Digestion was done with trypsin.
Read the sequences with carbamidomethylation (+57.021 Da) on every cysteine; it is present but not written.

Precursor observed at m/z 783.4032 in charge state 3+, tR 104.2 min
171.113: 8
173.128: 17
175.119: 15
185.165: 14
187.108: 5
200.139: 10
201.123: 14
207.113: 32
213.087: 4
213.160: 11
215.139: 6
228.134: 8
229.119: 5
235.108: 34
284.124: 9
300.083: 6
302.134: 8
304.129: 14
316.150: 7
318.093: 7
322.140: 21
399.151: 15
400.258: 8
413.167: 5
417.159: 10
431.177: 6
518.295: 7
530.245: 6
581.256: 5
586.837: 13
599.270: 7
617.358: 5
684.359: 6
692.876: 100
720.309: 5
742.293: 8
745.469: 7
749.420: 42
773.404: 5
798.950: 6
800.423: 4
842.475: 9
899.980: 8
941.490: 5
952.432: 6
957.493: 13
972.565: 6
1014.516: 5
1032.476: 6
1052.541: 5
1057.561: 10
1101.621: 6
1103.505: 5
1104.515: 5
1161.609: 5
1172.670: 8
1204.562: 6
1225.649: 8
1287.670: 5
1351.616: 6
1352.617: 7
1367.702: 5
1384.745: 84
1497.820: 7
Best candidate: YASLDDSVIPDAENLKVTLER
P(correct): 99%
Modified residues: none | Theoretical neutral mass: 2347.1907 Da | Error: -1.3 ppm | Matched intensity: 81% | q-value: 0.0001 | Precursor neutral mass: 2347.188 Da
Ions assigned:
171.113: 8 none
173.128: 17 int(SL-CO)
175.119: 15 y1
185.165: 14 int(VI-CO)
187.108: 5 int(SV)
200.139: 10 int(NL-CO)
201.123: 14 int(SL)
207.113: 32 a2
213.087: 4 int(PD)
213.160: 11 int(VI)
215.139: 6 int(TL)
228.134: 8 int(NL)
229.119: 5 int(LD)
235.108: 34 b2
284.124: 9 int(PDA)
300.083: 6 int(DDS-H2O)
302.134: 8 int(DSV)
304.129: 14 b3-H2O
316.150: 7 int(SLD)
318.093: 7 int(DDS)
322.140: 21 b3
399.151: 15 none
400.258: 8 none
413.167: 5 int(PDAE)
417.159: 10 int(DDSV)
431.177: 6 int(SLDD)
518.295: 7 y4
530.245: 6 none
581.256: 5 none
586.837: 13 y10 2+
599.270: 7 none
617.358: 5 y5
684.359: 6 y12-NH3 2+
692.876: 100 y12 2+
720.309: 5 none
742.293: 8 none
745.469: 7 y6
749.420: 42 y13 2+
773.404: 5 none
798.950: 6 y14 2+
800.423: 4 none
842.475: 9 y15 2+
899.980: 8 y16 2+
941.490: 5 none
952.432: 6 none
957.493: 13 y17 2+
972.565: 6 none
1014.516: 5 b19-NH3 2+
1032.476: 6 none
1052.541: 5 none
1057.561: 10 y19 2+
1101.621: 6 y9
1103.505: 5 none
1104.515: 5 none
1161.609: 5 none
1172.670: 8 y10
1204.562: 6 none
1225.649: 8 none
1287.670: 5 y11
1351.616: 6 none
1352.617: 7 none
1367.702: 5 y12-NH3
1384.745: 84 y12
1497.820: 7 y13